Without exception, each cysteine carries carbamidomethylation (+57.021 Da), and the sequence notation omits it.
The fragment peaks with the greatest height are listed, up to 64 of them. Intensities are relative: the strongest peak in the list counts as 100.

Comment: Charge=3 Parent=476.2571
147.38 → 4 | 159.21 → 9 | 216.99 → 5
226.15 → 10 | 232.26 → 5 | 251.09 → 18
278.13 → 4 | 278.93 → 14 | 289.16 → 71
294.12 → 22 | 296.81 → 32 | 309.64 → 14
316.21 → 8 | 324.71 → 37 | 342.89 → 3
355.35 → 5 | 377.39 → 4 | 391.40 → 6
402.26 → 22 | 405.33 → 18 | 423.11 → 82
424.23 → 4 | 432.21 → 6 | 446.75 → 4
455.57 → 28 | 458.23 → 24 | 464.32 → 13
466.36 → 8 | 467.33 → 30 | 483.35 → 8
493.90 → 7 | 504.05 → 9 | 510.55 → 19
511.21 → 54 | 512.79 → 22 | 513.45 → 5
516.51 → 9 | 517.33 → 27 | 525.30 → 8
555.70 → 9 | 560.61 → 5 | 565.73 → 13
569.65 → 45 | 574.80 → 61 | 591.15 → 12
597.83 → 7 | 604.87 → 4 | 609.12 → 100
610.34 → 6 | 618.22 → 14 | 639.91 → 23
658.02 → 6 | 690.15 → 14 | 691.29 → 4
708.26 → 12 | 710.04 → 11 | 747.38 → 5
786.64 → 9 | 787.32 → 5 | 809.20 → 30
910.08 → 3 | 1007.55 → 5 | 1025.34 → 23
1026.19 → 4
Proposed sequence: DYVKGFVTDIGGR - strong
Monoisotopic mass: 1425.7252 Da
Mass error: +17.0 ppm
Explained intensity: 38%
Bonds covered: 6 of 12
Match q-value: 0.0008
From protein: Phosphoenolpyruvate-protein phosphotransferase (C8U37_10192, A0A2T5IR09)
Position in protein: 176-188
Measured neutral mass: 1425.749 Da
Stretches of unproven order: D1-Y2, K4-V7, G11-R13
Interpreted peaks: 251.09 is a2 | 278.93 is b2 | 289.16 is y3 | 309.64 is y6(2+) | 402.26 is y4 | 405.33 is b7(2+) | 446.75 is b8-18(2+) | 455.57 is b8(2+) | 513.45 is b9(2+) | 517.33 is y5 | 525.30 is y10(2+) | 565.73 is y11-18(2+) | 569.65 is b10(2+) | 574.80 is y11(2+) | 618.22 is y6 | 809.20 is b7 | 1025.34 is b9 | 1026.19 is b9 13C

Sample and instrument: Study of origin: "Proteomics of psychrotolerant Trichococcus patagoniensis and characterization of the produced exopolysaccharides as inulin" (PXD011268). This one is from Trichococcus patagoniensis. The sample: strain: DSM 18806T; material: cells; treatment: growth at 30 °C; extract: French press lysate, in-gel tryptic digest; fraction: gel slice a. Enzyme used for proteolysis: trypsin. Mass spectrometer LTQ Orbitrap, fragmentation CID. MS2 resolution: low (0.5 m/z tolerance).